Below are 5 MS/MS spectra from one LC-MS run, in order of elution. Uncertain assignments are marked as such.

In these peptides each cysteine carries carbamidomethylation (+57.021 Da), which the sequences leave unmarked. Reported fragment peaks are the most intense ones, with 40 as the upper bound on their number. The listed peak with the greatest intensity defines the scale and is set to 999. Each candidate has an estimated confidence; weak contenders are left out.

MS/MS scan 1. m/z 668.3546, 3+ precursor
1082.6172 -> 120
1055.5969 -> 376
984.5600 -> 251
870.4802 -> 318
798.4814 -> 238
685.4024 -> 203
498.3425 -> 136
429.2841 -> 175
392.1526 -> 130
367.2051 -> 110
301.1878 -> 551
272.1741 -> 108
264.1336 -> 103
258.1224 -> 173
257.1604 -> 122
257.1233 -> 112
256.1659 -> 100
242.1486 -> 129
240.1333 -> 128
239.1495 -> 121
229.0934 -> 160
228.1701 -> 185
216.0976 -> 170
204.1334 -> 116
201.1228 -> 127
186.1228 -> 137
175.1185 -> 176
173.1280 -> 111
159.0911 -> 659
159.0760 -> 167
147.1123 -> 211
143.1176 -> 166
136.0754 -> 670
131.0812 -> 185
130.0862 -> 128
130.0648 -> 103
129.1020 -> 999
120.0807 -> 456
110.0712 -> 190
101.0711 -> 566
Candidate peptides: unassigned

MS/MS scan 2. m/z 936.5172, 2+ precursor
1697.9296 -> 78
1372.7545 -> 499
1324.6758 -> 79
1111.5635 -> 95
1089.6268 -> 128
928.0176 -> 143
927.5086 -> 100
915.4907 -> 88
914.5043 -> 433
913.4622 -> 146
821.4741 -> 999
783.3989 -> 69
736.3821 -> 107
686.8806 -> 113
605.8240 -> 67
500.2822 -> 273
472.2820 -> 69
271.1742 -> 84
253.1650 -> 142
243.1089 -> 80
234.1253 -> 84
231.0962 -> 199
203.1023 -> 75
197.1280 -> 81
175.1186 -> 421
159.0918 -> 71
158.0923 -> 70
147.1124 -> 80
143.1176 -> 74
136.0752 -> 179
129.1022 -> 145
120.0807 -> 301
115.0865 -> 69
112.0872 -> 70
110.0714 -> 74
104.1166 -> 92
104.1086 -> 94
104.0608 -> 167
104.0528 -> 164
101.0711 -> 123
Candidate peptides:
#1 TELRPGETLNVNFLLR | 99%
Ions assigned: imm R-NH3 112.09, imm F 120.08, y1-NH3 158.09, y1 175.12, a2 203.10, b2 231.10, y2-NH3 271.17, b4 500.28, b11^2 605.82, y12^2 686.88, b13^2 736.38, b7 783.40, y14^2 821.47, parent-H2O^2 927.51, parent-H2O^2 13C 928.02, b10 1111.56, b12 1324.68, y12 1372.75, b15 1697.93

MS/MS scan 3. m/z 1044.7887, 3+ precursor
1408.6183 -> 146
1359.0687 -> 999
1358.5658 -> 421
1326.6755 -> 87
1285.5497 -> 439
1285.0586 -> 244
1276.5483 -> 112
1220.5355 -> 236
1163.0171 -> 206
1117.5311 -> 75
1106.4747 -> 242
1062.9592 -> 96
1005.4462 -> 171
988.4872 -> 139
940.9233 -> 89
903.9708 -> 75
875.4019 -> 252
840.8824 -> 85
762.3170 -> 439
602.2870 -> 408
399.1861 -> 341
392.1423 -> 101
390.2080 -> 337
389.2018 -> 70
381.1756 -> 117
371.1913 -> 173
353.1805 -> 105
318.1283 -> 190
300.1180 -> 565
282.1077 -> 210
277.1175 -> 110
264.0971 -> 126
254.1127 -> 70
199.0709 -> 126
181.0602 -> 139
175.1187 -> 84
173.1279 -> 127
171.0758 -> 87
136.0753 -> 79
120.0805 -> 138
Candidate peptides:
#1 ESTVFEDLSDEAERDEYELLCPDNTR | 99%
Ions assigned: imm F 120.08, imm Y 136.08, y1 175.12, b2-H2O 199.07, internal-FE 277.12, b3-H2O 300.12, b3 318.13, y3 390.21, internal-FED 392.14, b4-H2O 399.19, y5 602.29, y6 762.32, y13^2 840.88, y7 875.40, y15^2 940.92, y8 988.49, y16^2 1005.45, y17^2 1062.96, y18^2 1106.47, y9 1117.53, y19^2 1163.02, y20^2 1220.54, y21-NH3^2 1276.55, y21^2 1285.06, y21^2 13C 1285.55

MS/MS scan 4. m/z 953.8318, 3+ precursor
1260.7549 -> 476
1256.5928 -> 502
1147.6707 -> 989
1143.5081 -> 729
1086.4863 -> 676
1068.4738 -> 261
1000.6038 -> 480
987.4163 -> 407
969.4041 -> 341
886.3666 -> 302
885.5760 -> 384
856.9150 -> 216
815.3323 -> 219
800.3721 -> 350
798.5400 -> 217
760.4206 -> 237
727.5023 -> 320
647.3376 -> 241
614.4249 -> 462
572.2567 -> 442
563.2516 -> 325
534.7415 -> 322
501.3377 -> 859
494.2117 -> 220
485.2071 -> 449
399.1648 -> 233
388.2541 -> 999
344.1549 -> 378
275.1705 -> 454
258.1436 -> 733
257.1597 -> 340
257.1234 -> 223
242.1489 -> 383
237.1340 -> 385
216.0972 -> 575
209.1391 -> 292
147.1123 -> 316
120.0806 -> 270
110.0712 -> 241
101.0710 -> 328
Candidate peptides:
#1 HVGTEGSM(+15.99)ATVGLSQQLFDSALLLLQK | 99%
Ions assigned: imm Q 101.07, imm H 110.07, imm F 120.08, y1 147.11, a2 209.14, internal-SQ 216.10, b2 237.13, internal-QL 242.15, internal-QQ 257.12, y2-H2O 257.16, y2-NH3 258.14, y2 275.17, internal-SQQ 344.15, y3 388.25, b8-H2O^2 399.16, b10-H2O^2 485.21, b10^2 494.21, y4 501.34, b11-H2O^2 534.74, b6-H2O 563.25, b12^2 572.26, y5 614.42, y6 727.50, y7 798.54, b16^2 800.37, b8 815.33, b17^2 856.92, y8 885.58, b9 886.37, b10-H2O 969.40, b10 987.42, y9 1000.60, b11-H2O 1068.47, b11 1086.49, b12 1143.51, y10 1147.67, b13 1256.59, y11 1260.75

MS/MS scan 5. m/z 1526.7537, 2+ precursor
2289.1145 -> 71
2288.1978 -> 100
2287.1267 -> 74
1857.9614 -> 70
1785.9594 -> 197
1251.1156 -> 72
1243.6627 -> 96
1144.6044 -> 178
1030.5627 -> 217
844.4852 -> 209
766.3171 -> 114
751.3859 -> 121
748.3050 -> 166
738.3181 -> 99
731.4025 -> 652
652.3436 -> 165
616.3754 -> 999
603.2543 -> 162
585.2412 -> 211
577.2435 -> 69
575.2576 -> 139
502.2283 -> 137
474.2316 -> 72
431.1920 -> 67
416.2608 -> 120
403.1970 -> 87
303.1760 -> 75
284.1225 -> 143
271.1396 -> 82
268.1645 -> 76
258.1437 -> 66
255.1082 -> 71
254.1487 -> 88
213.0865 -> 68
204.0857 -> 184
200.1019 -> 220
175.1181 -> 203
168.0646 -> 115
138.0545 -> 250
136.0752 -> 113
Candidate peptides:
#1 GGCASGLYPDAFAPVAQFVNWIDSIIQR | 90%
Ions assigned: imm Y 136.08, y1 175.12, internal-AQ 200.10, internal-PD 213.09, internal-SGL 258.14, internal-APV 268.16, internal-PDA 284.12, y2 303.18, y3 416.26, internal-PDAF 431.19, internal-WIDS 502.23, a7 575.26, b7-H2O 585.24, b7 603.25, y5 616.38, y6 731.40, a8 738.32, b8-H2O 748.31, b8 766.32, y7 844.49, y8 1030.56, y9 1144.60, y15 1785.96

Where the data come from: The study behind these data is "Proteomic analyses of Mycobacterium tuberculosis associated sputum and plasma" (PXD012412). Species in the dataset: Mycobacterium tuberculosis and Homo sapiens. Recorded for this sample: extract: FASP tryptic digest. The digest was prepared with trypsin. Measured on Q Exactive (HCD).